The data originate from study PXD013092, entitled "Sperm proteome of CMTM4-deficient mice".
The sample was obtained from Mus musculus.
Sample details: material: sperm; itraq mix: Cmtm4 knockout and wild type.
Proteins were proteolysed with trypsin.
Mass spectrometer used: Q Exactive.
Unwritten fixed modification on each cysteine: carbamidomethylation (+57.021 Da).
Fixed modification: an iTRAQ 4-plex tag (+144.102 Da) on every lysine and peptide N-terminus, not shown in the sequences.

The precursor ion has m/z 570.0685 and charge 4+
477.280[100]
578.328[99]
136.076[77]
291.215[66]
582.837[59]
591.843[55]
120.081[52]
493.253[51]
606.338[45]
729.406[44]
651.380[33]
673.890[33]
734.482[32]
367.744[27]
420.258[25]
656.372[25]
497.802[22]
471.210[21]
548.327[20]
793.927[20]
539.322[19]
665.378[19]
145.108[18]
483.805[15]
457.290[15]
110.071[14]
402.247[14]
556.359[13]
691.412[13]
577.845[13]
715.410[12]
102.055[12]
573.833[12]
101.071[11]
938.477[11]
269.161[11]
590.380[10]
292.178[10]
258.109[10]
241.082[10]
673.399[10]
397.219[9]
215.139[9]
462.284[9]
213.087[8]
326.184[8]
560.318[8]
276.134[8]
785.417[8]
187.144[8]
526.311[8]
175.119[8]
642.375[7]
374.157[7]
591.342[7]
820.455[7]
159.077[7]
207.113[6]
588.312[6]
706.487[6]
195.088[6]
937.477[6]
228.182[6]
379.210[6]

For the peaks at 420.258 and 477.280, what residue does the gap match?
For a gap of 57.022, the match is glycine (G), with residue mass 57.021.

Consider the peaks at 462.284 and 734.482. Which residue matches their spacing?
Gap: 272.198 | Match: lysine (K) with an iTRAQ 4-plex tag | Residue mass: 272.197

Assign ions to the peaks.
mz,ion
291.215,y1
420.258,y2
477.280,y3
578.328,y4
691.412,y5
820.455,y6
292.178,b1
462.284,b3
734.482,b4
367.744,b4++
497.802,b6++
548.327,b7++
591.843,b8++
665.378,b9++
729.406,b10++
793.927,b11++
402.247,y2-H2O
560.318,y4-H2O
673.399,y5-H2O
539.322,b7-H2O++
582.837,b8-H2O++
656.372,b9-H2O++
785.417,b11-NH3++
706.487,a4
159.077,internal-TG
187.144,internal-LT-CO
215.139,internal-LT
258.109,internal-QE
276.134,internal-FQ
101.071,immonium Q
102.055,immonium E
120.081,immonium F
136.076,immonium Y
145.108,whole tag

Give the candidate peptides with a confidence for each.
1. FGLKPYTSFQELTGEK (prob. 0.99)

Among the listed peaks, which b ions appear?
b1, b3, b4, b6, b7, b8, b9, b10 and b11.

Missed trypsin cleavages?
The peptide contains none.

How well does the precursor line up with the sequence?
The error is +1.4 ppm, given a calculated m/z of 570.0677.

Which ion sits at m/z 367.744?
For m/z 367.744, the assignment is b4++: the first 4 residues (FGLK), charge 2+.